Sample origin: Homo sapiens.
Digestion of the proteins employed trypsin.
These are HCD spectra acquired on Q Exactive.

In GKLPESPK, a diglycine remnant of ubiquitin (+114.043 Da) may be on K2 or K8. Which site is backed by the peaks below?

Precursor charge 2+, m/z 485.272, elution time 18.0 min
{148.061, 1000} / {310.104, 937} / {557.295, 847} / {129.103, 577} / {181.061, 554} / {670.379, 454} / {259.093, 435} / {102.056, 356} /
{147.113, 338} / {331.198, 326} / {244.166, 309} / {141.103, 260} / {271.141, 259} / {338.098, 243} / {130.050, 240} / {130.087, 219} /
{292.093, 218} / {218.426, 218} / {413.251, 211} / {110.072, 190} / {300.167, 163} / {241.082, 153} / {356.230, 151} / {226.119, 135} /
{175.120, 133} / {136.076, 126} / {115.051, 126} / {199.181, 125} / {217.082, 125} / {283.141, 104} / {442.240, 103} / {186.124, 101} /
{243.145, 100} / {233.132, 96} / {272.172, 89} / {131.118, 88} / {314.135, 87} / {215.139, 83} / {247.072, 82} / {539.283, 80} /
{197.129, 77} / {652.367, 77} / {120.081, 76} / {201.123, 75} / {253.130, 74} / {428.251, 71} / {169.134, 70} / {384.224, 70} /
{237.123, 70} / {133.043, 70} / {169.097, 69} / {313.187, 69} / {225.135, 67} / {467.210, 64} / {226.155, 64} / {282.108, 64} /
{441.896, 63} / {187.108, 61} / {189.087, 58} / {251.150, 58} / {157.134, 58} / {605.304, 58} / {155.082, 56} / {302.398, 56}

site: K2 | peptide: GK(+114.04)LPESPK. Localization to K2 is in line with y1 at 147.113, y5 at 557.295 and y6 at 670.379; localization to K8 is not.

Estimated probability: 0.98
Matched peaks: y1 at 147.113 | y2 at 244.166 | y3 at 331.198 | y5 at 557.295 | y6 at 670.379 | b2 at 300.167 | b3 at 413.251 | y1-H2O at 129.103 | y1-NH3 at 130.087 | y2-H2O at 226.155 | y3-H2O at 313.187 | y5-H2O at 539.283 | y6-H2O at 652.367 | b2-NH3 at 283.141 | a2 at 272.172 | internal-PES at 314.135 | imm E at 102.056